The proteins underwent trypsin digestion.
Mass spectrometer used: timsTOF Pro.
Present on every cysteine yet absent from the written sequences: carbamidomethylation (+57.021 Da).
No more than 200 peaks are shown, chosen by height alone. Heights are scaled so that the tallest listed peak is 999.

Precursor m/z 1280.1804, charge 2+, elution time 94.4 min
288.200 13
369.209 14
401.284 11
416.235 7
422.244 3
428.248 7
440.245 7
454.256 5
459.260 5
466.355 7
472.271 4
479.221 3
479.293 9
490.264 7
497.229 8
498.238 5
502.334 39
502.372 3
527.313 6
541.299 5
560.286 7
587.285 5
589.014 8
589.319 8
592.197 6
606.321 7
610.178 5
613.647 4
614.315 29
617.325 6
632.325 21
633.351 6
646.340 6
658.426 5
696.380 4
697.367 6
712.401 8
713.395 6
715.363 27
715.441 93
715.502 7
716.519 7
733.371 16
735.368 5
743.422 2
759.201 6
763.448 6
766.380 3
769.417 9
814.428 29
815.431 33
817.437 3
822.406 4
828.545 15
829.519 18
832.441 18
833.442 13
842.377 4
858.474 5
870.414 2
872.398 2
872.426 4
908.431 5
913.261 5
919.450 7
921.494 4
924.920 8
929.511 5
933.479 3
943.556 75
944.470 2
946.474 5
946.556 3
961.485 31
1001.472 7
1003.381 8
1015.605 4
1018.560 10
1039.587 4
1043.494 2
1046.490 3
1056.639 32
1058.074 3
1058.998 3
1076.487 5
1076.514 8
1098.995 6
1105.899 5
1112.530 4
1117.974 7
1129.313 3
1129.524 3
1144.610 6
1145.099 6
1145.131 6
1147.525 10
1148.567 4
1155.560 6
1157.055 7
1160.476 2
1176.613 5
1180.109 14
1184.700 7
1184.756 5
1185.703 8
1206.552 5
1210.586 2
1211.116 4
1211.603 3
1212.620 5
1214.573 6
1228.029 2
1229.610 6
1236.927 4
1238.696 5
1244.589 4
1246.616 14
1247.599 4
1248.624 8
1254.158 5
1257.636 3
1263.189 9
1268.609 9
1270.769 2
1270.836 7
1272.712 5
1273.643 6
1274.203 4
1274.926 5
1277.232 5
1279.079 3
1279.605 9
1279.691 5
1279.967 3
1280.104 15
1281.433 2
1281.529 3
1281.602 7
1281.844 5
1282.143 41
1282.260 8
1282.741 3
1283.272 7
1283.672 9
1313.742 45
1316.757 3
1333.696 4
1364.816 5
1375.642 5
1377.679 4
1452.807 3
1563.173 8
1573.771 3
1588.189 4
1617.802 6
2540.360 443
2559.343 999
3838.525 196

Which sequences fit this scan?
TVASSSVTVEDAVEQIDIGGVTLLR
Conf.: high, 99%

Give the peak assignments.
288.200 y_2, 401.284 y_3, 502.334 y_4, 658.426 y_6, 715.441 y_7, 943.556 y_9, 1056.639 y_10, 1184.700 y_11, 1313.742 y_12, 1144.610 y_22^2+, 1180.109 y_23^2+, 632.325 b_7, 733.371 b_8, 832.441 b_9, 961.485 b_10, 1076.514 b_11, 1246.616 b_13, 1375.642 b_14, 614.315 b_7-H2O, 715.363 b_8-H2O, 814.428 b_9-H2O, 1129.524 b_12-H2O, 2559.343 precursor, 833.442 b_9 13C, 1185.703 y_11 13C

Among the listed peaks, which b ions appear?
b7, b8, b9, b10, b11, b13 and b14.